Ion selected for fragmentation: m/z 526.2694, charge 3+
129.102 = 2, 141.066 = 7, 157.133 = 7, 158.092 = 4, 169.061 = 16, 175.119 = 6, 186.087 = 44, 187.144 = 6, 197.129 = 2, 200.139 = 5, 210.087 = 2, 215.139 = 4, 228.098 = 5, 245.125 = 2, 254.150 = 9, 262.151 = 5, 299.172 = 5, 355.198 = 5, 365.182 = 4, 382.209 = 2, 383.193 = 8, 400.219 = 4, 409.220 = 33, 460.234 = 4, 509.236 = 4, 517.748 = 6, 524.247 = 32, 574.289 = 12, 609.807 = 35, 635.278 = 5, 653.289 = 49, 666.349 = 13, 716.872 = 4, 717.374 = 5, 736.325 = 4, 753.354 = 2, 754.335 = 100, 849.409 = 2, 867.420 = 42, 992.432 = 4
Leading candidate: GSTLALDRDEASVSR
How sure: confident, 99%
Next best: nothing close
Calculated mass: 1575.7853 Da; Bond coverage: 8 of 14; From protein: NusB/RsmB/TIM44 domain-containing protein (KIW84_073427, A0A9D4VP56); Position in protein: 62-76; Protein's organism: Pisum sativum; Precursor neutral mass: 1575.786 Da; Residues the ladder does not order: G1-S2, R8-V13
Fragment matches: 175.119 -> y(1) | 262.151 -> y(2) | 460.234 -> y(8)++ | 517.748 -> y(9)++ | 574.289 -> y(10)++ | 609.807 -> y(11)++ | 666.349 -> y(12)++ | 716.872 -> y(13)++ | 158.092 -> y(1)-NH3 | 245.125 -> y(2)-NH3 | 509.236 -> y(9)-NH3++ | 228.098 -> b(3)-H2O | 717.374 -> y(13)++ M+1

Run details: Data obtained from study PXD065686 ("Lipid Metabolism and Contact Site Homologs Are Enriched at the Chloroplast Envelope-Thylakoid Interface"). The material is from Lathyrus oleraceus. Conditions of this sample: material: chloroplast membrane fraction; extract: sucrose gradient membrane fraction, in-gel tryptic digest. The digest was prepared with trypsin. The instrument used was Orbitrap Eclipse.